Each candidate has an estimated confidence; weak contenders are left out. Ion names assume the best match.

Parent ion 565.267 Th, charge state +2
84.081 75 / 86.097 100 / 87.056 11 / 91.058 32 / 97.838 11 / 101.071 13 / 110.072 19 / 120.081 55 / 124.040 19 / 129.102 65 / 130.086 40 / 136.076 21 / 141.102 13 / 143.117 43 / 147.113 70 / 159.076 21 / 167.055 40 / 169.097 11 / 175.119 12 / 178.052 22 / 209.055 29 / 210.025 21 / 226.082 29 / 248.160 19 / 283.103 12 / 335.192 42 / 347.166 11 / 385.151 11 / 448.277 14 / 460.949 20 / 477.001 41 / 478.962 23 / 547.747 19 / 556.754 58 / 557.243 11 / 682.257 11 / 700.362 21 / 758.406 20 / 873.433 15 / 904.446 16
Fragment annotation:
Imm-K-NH3: 84.081
Imm-L/I: 86.097
Imm-N: 87.056
Imm-Q: 101.071
Imm-H: 110.072
Imm-F: 120.081
y1-H2O: 129.102
y1-NH3: 130.086
y1: 147.113
b2-NH3: 209.055
b2: 226.082
y2: 248.160
b3: 283.103
y3: 335.192
y4: 448.277
precursor-NH3^2+: 556.754
b6: 682.257
y6: 700.362
y8: 904.446
Suggested sequence: [Gln->pyro-Glu]-QNGFDHLSTK, 99%
Modified residues: cyclisation to pyroglutamate on the N-terminus
Elemental formula: C49H72N14O17
Monoisotopic mass: 1128.5200 Da
Share of listed intensity explained: 62%
Cleavages seen: 7 of 9
Source protein: Lipoprotein (Fjoh_3635, A5FDR6)
Position in protein: 49-58
Neutral mass: 1128.519 Da
Order not shown by the fragments: Q1-N2, D5-H6

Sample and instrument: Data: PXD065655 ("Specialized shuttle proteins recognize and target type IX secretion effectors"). The sample was taken from Flavobacterium johnsoniae. Experimental condition: strain: CJ1827 (streptomycin-resistant derivative of ATCC 17061); material: cell lysate; medium: Casitone Yeast Extract (CYE); extract: anti-GFP co-immunoprecipitation after DSSO cross-linking. Proteins were digested with trypsin. These spectra were measured on Q Exactive Plus. Where isotope peaks gave a fragment's charge, it was converted to its singly charged m/z.